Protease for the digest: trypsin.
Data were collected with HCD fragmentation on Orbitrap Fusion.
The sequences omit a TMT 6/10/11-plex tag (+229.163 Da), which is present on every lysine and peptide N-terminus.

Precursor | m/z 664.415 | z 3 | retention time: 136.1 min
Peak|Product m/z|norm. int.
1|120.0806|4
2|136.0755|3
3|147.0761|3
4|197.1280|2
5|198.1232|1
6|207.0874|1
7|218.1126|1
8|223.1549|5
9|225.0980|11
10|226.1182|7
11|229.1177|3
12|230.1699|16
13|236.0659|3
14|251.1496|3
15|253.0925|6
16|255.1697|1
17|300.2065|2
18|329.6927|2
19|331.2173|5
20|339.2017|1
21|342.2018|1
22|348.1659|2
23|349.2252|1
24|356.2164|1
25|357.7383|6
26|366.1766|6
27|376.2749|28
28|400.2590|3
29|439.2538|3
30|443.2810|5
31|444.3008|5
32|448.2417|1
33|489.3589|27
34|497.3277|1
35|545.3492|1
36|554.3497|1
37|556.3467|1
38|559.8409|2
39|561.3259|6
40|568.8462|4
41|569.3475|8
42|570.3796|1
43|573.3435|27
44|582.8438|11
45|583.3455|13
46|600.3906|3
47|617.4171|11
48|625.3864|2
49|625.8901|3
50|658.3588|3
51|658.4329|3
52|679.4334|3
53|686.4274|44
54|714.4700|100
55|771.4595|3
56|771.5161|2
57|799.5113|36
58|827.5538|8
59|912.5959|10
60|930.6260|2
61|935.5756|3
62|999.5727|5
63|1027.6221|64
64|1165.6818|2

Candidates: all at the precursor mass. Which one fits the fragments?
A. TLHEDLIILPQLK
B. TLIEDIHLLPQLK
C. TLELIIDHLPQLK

Option C. Matched b and y fragment ions: 9 for A, 10 for B and 14 for C.

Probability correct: 0.99
Explained peaks:
| m/z | ion |
|---|---|
| 198.1232 | internal PQ-CO |
| 223.1549 | internal HL-CO |
| 225.0980 | internal DH-CO |
| 226.1182 | internal PQ |
| 229.1177 | internal ID |
| 230.1699 | tag ion |
| 251.1496 | internal HL |
| 253.0925 | internal DH |
| 331.2173 | b1+ |
| 339.2017 | internal LPQ |
| 342.2018 | internal IID |
| 349.2252 | y4-NH3++ |
| 356.2164 | internal LEL |
| 357.7383 | y4++ |
| 366.1766 | internal IDH |
| 376.2749 | y1+ |
| 444.3008 | b2+ |
| 489.3589 | y2+ |
| 545.3492 | a3+ |
| 573.3435 | b3+ |
| 582.8438 | b8++ |
| 583.3455 | b8++ 13C |
| 600.3906 | y3-NH3+ |
| 617.4171 | y3+ |
| 658.4329 | a4+ |
| 686.4274 | b4+ |
| 714.4700 | y4+ |
| 771.5161 | a5+ |
| 799.5113 | b5+ |
| 827.5538 | y5+ |
| 912.5959 | b6+ |
| 1027.6221 | b7+ |